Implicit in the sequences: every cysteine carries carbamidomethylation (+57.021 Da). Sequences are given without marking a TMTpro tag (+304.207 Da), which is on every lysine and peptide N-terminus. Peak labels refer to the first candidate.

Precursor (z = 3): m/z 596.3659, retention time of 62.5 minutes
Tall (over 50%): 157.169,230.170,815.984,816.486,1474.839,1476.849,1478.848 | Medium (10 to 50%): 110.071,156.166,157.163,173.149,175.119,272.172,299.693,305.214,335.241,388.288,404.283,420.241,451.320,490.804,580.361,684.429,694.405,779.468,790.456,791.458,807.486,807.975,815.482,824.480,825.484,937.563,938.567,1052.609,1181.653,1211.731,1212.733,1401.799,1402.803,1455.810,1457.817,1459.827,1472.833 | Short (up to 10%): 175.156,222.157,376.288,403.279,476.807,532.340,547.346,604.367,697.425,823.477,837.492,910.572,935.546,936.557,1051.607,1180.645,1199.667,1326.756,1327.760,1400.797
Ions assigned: [(305.214, "intact tag"), (420.241, "b(1)"), (451.320, "y(1)"), (490.804, "b(3)++"), (547.346, "b(4)++"), (580.361, "y(2)"), (604.367, "b(5)++"), (684.429, "y(6)++"), (694.405, "y(3)"), (790.456, "y(4)-NH3"), (807.486, "y(4)"), (935.546, "y(5)"), (936.557, "y(5) isotope"), (937.563, "y(5) 2nd isotope")]
Best hit: DKQLNEK
Reliability: near certain, 99%
Modifications: only the fixed ones; Precursor error: -0.7 ppm; Share of listed intensity explained: 21%; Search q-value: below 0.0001; Organism: Homo sapiens; Neutral mass: 1786.076 Da

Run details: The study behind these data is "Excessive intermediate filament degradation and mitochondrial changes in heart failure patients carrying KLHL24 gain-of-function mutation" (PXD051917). The analysed material came from Homo sapiens. Proteolysis: trypsin. Mass spectrometer: Orbitrap Exploris 480. Fragmentation method: HCD.